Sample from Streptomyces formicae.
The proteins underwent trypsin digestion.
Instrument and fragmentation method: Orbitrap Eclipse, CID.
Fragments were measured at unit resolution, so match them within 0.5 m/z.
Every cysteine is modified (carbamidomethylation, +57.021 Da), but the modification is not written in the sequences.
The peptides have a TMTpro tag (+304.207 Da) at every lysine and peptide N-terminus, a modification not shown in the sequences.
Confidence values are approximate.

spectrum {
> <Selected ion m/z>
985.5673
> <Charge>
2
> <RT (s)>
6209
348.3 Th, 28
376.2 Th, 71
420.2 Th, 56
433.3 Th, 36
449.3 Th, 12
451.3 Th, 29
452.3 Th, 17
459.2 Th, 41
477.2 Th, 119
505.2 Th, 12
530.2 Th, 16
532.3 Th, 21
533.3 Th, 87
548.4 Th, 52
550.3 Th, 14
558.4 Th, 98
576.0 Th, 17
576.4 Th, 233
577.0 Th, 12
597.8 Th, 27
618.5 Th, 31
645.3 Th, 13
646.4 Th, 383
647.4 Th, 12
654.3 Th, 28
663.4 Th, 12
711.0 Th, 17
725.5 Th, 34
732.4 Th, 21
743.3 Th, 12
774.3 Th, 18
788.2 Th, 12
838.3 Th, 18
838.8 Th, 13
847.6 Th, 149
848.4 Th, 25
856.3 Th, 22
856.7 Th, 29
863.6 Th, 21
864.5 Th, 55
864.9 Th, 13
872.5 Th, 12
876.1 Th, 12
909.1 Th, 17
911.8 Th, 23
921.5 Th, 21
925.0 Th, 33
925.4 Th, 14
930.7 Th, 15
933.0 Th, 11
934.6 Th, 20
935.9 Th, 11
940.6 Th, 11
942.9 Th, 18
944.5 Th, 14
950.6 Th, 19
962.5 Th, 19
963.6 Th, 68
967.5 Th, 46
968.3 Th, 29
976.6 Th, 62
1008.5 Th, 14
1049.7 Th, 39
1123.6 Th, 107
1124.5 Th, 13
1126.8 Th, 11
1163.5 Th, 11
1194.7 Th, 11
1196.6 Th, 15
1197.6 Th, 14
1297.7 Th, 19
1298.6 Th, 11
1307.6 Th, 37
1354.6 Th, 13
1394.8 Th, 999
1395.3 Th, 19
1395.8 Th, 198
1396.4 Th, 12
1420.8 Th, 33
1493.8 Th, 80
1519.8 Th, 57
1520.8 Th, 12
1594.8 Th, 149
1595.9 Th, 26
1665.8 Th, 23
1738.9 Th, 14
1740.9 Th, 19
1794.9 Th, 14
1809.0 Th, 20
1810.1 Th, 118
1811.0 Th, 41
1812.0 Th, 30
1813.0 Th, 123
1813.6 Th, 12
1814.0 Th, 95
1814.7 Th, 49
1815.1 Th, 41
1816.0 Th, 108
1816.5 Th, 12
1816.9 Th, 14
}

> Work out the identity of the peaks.
- y3, 451.3
- y7, 847.6
- y9, 1049.7
- y12, 1394.8
- y13, 1493.8
- y14, 1594.8
- b1, 376.2
- b2, 477.2
- b3, 576.4
- b6, 921.5
- b8, 1123.6
- b10, 1307.6
- b11, 1420.8
- b12, 1519.8
- y3-H2O, 433.3
- y4-H2O, 532.3
- y4-NH3, 533.3
- y5-NH3, 646.4
- b2-H2O, 459.2
- b3-H2O, 558.4
- a1, 348.3
- a3, 548.4
- prec-H2O 2+, 976.6
- y5-NH3 isotope, 647.4
- y7 isotope, 848.4
- b8 isotope, 1124.5
- b12 isotope, 1520.8
- y14 isotope, 1595.9

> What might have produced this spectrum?
ATVPTFSDAILVYLR - 0.99

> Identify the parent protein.
SpoIIE family protein phosphatase (J4032_05605, A0ABY3WES5), residues 110 to 124; number of other genes with the same peptide: 1.

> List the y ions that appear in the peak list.
y3, y7, y9, y12, y13 and y14.